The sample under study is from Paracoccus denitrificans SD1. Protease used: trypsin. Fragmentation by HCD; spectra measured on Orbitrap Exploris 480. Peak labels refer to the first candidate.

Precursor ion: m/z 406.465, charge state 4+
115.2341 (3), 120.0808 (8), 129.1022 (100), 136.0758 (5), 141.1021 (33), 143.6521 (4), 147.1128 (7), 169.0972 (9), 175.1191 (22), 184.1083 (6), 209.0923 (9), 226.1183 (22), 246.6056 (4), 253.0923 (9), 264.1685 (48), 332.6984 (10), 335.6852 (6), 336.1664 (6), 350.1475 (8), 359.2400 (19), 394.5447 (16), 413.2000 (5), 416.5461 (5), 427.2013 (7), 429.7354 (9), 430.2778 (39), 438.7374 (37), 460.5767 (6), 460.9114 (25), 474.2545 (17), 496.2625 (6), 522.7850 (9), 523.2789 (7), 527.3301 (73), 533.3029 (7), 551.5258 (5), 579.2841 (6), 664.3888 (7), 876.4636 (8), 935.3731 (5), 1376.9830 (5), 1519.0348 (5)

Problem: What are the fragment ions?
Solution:
| m/z | ion |
|---|---|
| 141.1021 | internal PA-CO |
| 169.0972 | internal PA |
| 175.1191 | y1 |
| 226.1183 | b6(3+) |
| 253.0923 | internal DH |
| 264.1685 | y5(2+) |
| 332.6984 | y6(2+) |
| 336.1664 | internal PTH |
| 350.1475 | internal PDH |
| 359.2400 | y3 |
| 394.5447 | y11(3+) |
| 429.7354 | y8-H2O(2+) |
| 430.2778 | y4 |
| 438.7374 | y8(2+) |
| 460.5767 | y13(3+) |
| 474.2545 | y9(2+) |
| 522.7850 | y10(2+) |
| 527.3301 | y5 |
| 579.2841 | b5 |
| 664.3888 | y6 |
| 876.4636 | y8 |

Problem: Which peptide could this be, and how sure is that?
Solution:
#1 DKPTHPAPDHPALAR, almost certain, 98%

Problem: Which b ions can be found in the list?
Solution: b5 and b6.

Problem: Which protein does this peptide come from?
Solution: Nucleoside triphosphate pyrophosphohydrolase (Pden_1418, A1B1X5), residues 4 to 18.

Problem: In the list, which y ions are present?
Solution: y1, y3, y4, y5, y6, y8, y9, y10, y11 and y13.